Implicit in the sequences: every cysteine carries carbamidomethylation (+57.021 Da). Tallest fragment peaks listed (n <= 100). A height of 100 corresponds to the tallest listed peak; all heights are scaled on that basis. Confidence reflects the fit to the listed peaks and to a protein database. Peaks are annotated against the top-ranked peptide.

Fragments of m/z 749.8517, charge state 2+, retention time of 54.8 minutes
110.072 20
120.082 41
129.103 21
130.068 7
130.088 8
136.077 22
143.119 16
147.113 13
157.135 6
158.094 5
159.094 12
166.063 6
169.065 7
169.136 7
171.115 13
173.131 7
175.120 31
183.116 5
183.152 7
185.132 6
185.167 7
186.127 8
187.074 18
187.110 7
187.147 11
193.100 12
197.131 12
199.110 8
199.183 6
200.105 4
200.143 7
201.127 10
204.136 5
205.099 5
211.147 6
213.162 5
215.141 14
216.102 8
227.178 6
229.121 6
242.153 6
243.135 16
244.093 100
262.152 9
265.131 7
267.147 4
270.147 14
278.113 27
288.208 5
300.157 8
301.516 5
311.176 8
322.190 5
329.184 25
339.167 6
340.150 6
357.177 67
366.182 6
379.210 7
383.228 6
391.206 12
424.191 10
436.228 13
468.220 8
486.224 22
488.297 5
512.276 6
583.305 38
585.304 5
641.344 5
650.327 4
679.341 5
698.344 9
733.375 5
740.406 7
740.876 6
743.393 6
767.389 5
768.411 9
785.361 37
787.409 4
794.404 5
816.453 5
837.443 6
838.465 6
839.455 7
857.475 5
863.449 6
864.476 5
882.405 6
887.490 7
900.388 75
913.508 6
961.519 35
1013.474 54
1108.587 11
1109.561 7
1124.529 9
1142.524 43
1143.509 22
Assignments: 175.120 (y1 +R), 322.190 (y2 +F), 379.210 (y3 +G), 436.228 (y4 +G), 583.305 (y5 +F), 785.361 (y7 +SD), 900.388 (y8 +D), 1013.474 (y9 +I), 1142.524 (y10 +E), 187.074 (b2 +(+27.99)-TG), 244.093 (b3 +G), 357.177 (b4 +L), 486.224 (b5 +E), 158.094 (y1-17), 1124.529 (y10-18), 169.065 (b2-18), 339.167 (b4-18), 468.220 (b5-18), 216.102 (a3), 329.184 (a4), 143.119 (int. GL-28), 171.115 (int. GL), 201.127 (int. ID-28), 205.099 (int. FG), 215.141 (int. LE-28), 229.121 (int. ID), 243.135 (int. LE), 300.157 (int. GLE), 120.082 (immonium F)
Rank 1: (+27.99)-TGGLEIDSDFGGFR
Estimated confidence: 0.85
Lower-ranked matches: another sequence or form [0.15]
PTMs: formylation on the N-terminus
Formula: C65H95N17O24
Precursor mass error: +10.2 ppm
Backbone bonds with an ion: 11 of 13
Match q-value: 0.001
Protein: Apoptosis-inducing factor 1, mitochondrial (AIFM1, O95831)
Residues: 409-422
Taxon: Homo sapiens
Observed mass: 1497.689 Da
Residues the ladder does not order: T1-G2, S8-D9

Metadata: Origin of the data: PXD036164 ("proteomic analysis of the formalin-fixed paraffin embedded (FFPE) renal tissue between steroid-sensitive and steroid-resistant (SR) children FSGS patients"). The sample derives from Homo sapiens. Recorded for this sample: material: kidney biopsy, formalin-fixed paraffin-embedded; clinical group: focal segmental glomerulosclerosis (children). Proteins were digested with trypsin. MS2 spectra: HCD, acquired on Q Exactive HF.